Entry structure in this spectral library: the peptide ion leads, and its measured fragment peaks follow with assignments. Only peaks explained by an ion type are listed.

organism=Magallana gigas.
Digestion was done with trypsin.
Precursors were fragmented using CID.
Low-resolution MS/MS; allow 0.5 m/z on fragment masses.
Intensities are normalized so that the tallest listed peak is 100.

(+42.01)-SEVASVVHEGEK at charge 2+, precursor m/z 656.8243
	241.15(12) b2-H2O+
	259.15(11) b2+
	330.25(9) a3+
	333.31(10) y3+
	358.24(40) b3+
	359.24(9) b3+ 13C
	411.28(6) b4-H2O+
	429.26(29) b4+
	442.90(16) y8++
	462.26(15) y4+
	498.23(24) b5-H2O+
	528.00(25) y10++
	597.30(32) b6-H2O+
	599.30(47) y5+
	600.27(14) y5+ 13C
	615.28(6) b6+
	647.62(100) prec-H2O++
	680.40(6) y6-H2O+
	698.39(60) y6+
	699.37(14) y6+ 13C
	797.48(29) y7+
	798.42(14) y7+ 13C
	851.44(12) b8+
	852.51(8) b8+ 13C
	866.50(7) y8-H2O+
	884.41(82) y8+
	885.44(38) y8+ 13C
	937.55(6) y9-H2O+
	955.49(73) y9+
	956.51(32) y9+ 13C
	980.44(14) b9+
	1166.56(8) b11+
	1167.56(7) b11+ 13C
Conf.: 99%